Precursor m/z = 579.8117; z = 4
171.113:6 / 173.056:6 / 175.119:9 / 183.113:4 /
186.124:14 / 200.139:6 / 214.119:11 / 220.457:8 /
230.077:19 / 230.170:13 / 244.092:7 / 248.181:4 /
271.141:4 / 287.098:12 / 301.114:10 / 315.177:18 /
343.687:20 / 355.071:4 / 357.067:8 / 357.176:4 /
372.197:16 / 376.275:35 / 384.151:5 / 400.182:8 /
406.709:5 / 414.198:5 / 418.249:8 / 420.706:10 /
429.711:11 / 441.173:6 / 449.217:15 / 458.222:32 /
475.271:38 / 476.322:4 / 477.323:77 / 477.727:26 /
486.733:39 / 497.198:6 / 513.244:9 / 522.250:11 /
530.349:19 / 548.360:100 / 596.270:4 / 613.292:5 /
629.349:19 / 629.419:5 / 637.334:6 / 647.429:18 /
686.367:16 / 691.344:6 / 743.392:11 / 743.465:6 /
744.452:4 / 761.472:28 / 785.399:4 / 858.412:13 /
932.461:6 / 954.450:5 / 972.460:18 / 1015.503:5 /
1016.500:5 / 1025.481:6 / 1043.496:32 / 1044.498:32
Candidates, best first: {"[TMT6plex]-STGPGGGDGGALGADGVNVATK[TMT6plex]": "99%"}
Modifications: a TMT 6/10/11-plex tag on the N-terminus and a TMT 6/10/11-plex tag on K22
Molecular formula: C91[13C]8H164N26[15N]2O35
Bond coverage: 13 of 21
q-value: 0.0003
Precursor neutral mass: 2315.218 Da
Stretches of unproven order: S1-T2, P4-G5, L12-V17
Peaks accounted for: {"int(LG)": 171.113, "int(GD)": 173.056, "int(VN-CO)": 186.124, "int(VN)": 214.119, "int(GGD)": 230.077, "cleaved tag": 230.170, "int(GAD)": 244.092, "int(GVN)": 271.141, "int(GGGD)": 287.098, "int(DGGA)": 301.114, "int(LGAD)": 357.176, "y1": 376.275, "int(PGGGD)": 384.151, "b2": 418.249, "int(PGGGDG)": 441.173, "b3": 475.271, "y2": 477.323, "y3-H2O": 530.349, "y3": 548.360, "b5": 629.349, "y4-H2O": 629.419, "y4": 647.429, "b6": 686.367, "b7": 743.392, "y5-H2O": 743.465, "y5-NH3": 744.452, "y5": 761.472, "b8": 858.412, "b10-H2O": 954.450, "b10": 972.460, "a11": 1015.503, "a11 isotope": 1016.500, "b11-H2O": 1025.481, "b11": 1043.496, "b11 isotope": 1044.498}

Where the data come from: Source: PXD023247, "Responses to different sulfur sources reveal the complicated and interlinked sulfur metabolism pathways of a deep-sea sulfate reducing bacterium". The analysed material came from Oceanidesulfovibrio marinus. The sample: run type: fraction series; strain: CS1; material: cells. Protease: trypsin. Note that the data were acquired on Q Exactive Plus with HCD fragmentation.